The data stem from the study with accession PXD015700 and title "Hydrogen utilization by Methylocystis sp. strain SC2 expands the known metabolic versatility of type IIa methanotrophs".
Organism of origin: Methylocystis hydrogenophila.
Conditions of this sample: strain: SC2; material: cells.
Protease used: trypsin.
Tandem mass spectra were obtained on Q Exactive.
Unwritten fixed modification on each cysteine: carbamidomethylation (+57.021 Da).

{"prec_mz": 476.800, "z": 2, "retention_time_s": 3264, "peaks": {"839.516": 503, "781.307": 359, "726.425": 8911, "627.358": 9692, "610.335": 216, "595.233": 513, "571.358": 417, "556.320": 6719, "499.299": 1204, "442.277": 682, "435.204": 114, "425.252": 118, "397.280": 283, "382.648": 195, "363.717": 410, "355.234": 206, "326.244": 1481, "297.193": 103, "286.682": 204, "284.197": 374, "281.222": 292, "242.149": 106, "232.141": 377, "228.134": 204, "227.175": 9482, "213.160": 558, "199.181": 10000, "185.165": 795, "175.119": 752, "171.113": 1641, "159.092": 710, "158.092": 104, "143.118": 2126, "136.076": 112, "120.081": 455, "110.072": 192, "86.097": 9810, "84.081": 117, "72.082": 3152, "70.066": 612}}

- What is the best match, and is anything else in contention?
  LLVAGGPIGR 99%

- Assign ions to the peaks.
  199.181 a2, 86.097 Imm-L/I, 627.358 y7, 227.175 b2, 726.425 y8, 556.320 y6, 72.082 Imm-V, 143.118 internal-VA-CO, 171.113 internal-VA, 326.244 b3, 499.299 y5, 185.165 internal-LV-CO, 175.119 y1, 442.277 y4, 70.066 Imm-P, 213.160 internal-LV, 839.516 y9, 363.717 y8²⁺, 232.141 y2, 284.197 internal-LVA, 397.280 b4, 610.335 y7-NH3, 228.134 internal-VAG, 425.252 y4-NH3, 158.092 y1-NH3

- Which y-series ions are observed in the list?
  y1, y2, y4, y5, y6, y7, y8 and y9.